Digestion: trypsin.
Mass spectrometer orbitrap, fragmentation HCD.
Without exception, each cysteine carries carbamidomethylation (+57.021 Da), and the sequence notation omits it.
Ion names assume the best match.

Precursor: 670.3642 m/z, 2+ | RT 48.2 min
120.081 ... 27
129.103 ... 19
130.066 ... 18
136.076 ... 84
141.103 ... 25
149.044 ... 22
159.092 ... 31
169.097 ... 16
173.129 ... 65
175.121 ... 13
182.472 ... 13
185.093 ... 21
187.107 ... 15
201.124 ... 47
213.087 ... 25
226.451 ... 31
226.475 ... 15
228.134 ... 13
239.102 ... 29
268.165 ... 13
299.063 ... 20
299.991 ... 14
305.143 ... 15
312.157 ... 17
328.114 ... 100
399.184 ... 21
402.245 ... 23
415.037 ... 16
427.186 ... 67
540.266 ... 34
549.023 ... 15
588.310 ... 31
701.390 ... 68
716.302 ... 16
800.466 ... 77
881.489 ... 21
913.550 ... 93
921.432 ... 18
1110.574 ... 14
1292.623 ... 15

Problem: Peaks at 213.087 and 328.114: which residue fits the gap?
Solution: The gap equals 115.027 and corresponds to aspartate (D), which has a residue mass of 115.027.

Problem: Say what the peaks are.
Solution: 175.12 (y1 +R) | 402.25 (y3 +LN) | 588.31 (y5 +AD) | 701.39 (y6 +L) | 800.47 (y7 +V) | 913.55 (y8 +L) | 213.09 (b2 +DP) | 328.11 (b3 +D) | 427.19 (b4 +V) | 540.27 (b5 +L) | 185.09 (a2) | 399.18 (a4) | 228.13 (internal LN) | 312.16 (internal PDV)

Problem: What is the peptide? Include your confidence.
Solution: DPDVLVLADLNR
ID confidence: 99%

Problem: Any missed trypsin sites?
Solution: Zero missed sites.

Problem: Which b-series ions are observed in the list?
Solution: b2, b3, b4 and b5.